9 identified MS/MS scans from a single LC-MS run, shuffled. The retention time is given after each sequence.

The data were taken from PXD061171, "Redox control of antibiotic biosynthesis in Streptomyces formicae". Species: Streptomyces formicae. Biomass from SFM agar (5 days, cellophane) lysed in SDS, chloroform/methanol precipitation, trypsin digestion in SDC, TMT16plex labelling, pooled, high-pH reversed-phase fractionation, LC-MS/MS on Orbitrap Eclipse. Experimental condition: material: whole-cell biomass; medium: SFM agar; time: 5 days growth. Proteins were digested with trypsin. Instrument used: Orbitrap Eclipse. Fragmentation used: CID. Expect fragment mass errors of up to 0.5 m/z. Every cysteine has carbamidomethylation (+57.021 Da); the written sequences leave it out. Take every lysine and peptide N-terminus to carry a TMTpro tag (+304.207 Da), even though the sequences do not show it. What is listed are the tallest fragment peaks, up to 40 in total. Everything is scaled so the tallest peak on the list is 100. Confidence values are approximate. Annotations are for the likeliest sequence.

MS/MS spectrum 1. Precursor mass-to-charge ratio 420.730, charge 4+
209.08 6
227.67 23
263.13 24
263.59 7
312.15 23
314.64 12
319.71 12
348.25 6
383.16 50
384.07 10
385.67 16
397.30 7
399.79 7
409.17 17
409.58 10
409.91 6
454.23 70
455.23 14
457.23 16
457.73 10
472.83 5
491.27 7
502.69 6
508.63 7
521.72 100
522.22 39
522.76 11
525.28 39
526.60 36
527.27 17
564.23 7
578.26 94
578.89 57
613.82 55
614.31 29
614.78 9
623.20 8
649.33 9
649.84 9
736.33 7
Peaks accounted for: 312.15 = y2, 383.16 = y3, 454.23 = y4, 227.67 = y4^2, 525.28 = y5, 263.13 = y5^2, 319.71 = y6^2, 526.60 = y10^2, 397.30 = y11^3, 491.27 = b2, 314.64 = b3^2, 399.79 = b5^2, 457.23 = b6^2, 521.72 = b7^2, 578.26 = b8^2, 613.82 = b9^2, 649.33 = b10^2, 384.07 = y3 M+1, 455.23 = y4 M+1
First choice: DAHGIDELAAAHR
Confidence in the match: 0.90
tR = 46.9 min

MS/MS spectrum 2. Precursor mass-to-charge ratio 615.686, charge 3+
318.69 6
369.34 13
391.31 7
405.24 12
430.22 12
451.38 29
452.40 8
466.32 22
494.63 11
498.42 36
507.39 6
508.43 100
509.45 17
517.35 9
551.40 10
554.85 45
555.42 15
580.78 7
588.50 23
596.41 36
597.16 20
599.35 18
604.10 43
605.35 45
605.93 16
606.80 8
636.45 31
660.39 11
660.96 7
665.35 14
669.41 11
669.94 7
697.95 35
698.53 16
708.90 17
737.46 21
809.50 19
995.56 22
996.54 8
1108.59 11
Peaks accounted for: 451.38 = y1, 508.43 = y2, 636.45 = y3, 318.69 = y3^2, 737.46 = y4, 369.34 = y4^2, 599.35 = b2, 809.50 = b4, 405.24 = b4^2, 995.56 = b6, 498.42 = b6^2, 1108.59 = b7, 554.85 = b7^2, 605.35 = b8^2, 669.41 = b9^2, 596.41 = b8-H2O^2, 660.39 = b9-H2O^2, 509.45 = y2 M+1, 996.54 = b6 M+1
First choice: FM(+15.99)PIGELTQGK
Confidence in the match: 0.99
tR = 78.5 min

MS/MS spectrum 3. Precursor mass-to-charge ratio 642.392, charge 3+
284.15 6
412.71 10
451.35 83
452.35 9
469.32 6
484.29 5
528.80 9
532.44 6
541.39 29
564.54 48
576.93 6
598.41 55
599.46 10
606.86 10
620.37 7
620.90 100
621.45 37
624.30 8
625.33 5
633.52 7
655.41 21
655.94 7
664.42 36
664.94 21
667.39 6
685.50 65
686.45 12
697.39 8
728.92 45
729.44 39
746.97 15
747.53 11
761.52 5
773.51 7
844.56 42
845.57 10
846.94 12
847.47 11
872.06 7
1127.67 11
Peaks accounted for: 451.35 = y1, 598.41 = y2, 685.50 = y3, 541.39 = y7^2, 576.93 = y8^2, 773.51 = b4, 844.56 = b5, 1127.67 = b8, 564.54 = b8^2, 620.90 = b9^2, 664.42 = b10^2, 667.39 = y3-H2O, 532.44 = y7-H2O^2, 655.41 = b10-H2O^2, 728.92 = b11-H2O^2, 452.35 = y1 M+1, 599.46 = y2 M+1, 686.45 = y3 M+1, 845.57 = b5 M+1
First choice: ILIEAPEGISFK
Confidence in the match: 0.99
tR = 94.0 min

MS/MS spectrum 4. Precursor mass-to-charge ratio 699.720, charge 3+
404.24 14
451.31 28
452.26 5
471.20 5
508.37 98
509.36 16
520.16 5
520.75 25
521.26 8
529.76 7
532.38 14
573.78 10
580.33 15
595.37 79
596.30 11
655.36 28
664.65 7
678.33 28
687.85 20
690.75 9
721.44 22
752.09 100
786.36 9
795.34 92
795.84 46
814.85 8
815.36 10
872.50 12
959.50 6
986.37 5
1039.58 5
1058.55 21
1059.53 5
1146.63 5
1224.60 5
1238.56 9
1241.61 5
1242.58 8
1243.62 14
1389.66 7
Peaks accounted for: 451.31 = y1, 508.37 = y2, 595.37 = y3, 1039.58 = y7, 520.16 = y7^2, 404.24 = b1, 532.38 = b2, 872.50 = b5, 959.50 = b6, 1058.55 = b7, 529.76 = b7^2, 580.33 = b8^2, 1389.66 = b10, 752.09 = b11^2, 795.34 = b12^2, 786.36 = b12-H2O^2, 814.85 = b13-H2O^2, 452.26 = y1 M+1, 509.36 = y2 M+1, 596.30 = y3 M+1, 1059.53 = b7 M+1
First choice: VQGPWSVTDDLSGK
Confidence in the match: 0.99
tR = 82.0 min

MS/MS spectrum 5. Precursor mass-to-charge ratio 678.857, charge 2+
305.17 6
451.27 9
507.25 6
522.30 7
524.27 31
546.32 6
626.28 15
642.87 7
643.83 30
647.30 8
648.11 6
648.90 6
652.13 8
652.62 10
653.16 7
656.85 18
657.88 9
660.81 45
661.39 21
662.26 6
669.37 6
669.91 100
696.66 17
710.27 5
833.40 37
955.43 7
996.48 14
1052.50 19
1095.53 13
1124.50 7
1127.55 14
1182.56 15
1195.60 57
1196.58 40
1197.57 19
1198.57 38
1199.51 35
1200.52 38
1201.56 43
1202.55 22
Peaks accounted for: 524.27 = y4, 710.27 = y6, 955.43 = y9, 546.32 = b3, 647.30 = b4, 833.40 = b6, 996.48 = b7, 1095.53 = b8, 1182.56 = b9, 507.25 = y4-NH3, 669.91 = precursor-H2O^2
First choice: PGSTGEYVSR
Confidence in the match: 0.99
tR = 43.1 min

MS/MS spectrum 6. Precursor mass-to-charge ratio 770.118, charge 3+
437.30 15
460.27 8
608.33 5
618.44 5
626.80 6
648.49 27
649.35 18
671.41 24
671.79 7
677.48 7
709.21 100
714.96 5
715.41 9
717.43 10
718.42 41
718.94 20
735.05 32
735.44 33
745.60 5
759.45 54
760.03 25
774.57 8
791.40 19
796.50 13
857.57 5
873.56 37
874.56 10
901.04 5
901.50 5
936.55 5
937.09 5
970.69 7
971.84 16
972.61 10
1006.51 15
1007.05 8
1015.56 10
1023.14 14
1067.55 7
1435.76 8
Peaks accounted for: 437.30 = y4, 791.40 = y8, 1435.76 = y11, 718.42 = y11^2, 796.50 = y13^2, 618.44 = b3, 717.43 = b4, 774.57 = b5, 873.56 = b6, 970.69 = b7, 759.45 = b9^2, 901.04 = b12^2, 936.55 = b13^2, 971.84 = b14^2, 1015.56 = b15^2, 1067.55 = b8-H2O, 1006.51 = b15-H2O^2, 874.56 = b6 M+1
First choice: ITVVGVPDKPGEAASIF
Confidence in the match: 0.99
tR = 93.0 min

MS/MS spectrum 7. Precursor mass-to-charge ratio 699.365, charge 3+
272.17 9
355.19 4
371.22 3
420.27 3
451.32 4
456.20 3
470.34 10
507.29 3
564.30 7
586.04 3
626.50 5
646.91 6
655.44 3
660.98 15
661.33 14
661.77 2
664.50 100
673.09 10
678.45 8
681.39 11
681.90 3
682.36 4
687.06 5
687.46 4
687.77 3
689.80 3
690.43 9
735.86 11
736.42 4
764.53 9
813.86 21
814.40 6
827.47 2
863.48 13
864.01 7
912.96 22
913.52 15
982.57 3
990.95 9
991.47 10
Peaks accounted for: 272.17 = y2, 371.22 = y3, 470.34 = y4, 626.50 = y6, 664.50 = y13^2, 507.29 = b2, 982.57 = b7, 735.86 = b11^2, 764.53 = b12^2, 813.86 = b13^2, 863.48 = b14^2, 912.96 = b15^2, 991.47 = b16^2
First choice: TTDFAAACEQAGVVVRP
Confidence in the match: 0.99
tR = 70.1 min

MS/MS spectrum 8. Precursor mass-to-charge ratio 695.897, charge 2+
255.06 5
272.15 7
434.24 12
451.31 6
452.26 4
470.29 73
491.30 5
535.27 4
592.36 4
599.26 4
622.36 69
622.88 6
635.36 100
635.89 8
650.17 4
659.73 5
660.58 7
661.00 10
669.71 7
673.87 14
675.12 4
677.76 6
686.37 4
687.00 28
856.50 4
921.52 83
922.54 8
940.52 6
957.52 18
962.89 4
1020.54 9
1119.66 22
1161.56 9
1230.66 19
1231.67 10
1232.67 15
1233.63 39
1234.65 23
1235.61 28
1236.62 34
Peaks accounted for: 272.15 = y2, 470.29 = y4, 686.37 = y6, 856.50 = y8, 957.52 = y9, 434.24 = b1, 535.27 = b2, 592.36 = b3, 921.52 = b6, 1020.54 = b7, 1119.66 = b8, 255.06 = y2-NH3, 940.52 = y9-NH3, 687.00 = precursor-H2O^2, 922.54 = b6 M+1
First choice: ETGLTDVVPR
Confidence in the match: 0.99
tR = 62.7 min

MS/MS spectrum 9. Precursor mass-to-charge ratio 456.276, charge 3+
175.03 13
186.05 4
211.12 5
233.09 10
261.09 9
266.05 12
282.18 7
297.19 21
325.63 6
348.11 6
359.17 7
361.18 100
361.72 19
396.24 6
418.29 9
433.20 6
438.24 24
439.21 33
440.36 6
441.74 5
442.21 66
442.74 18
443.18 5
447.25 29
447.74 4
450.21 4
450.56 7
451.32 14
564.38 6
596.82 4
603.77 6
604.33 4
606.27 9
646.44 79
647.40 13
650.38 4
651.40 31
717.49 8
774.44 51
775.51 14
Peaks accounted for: 175.03 = y1, 359.17 = y3, 297.19 = y5^2, 650.38 = y6, 325.63 = y6^2, 361.18 = y7^2, 418.29 = b1, 646.44 = b3, 717.49 = b4, 774.44 = b5, 596.82 = b9^2, 438.24 = y4-H2O, 439.21 = y4-NH3, 447.25 = b6-H2O^2, 440.36 = y4-NH3 M+1, 647.40 = b3 M+1, 775.51 = b5 M+1
First choice: ILDAGHPLAR
Confidence in the match: 0.99
tR = 60.1 min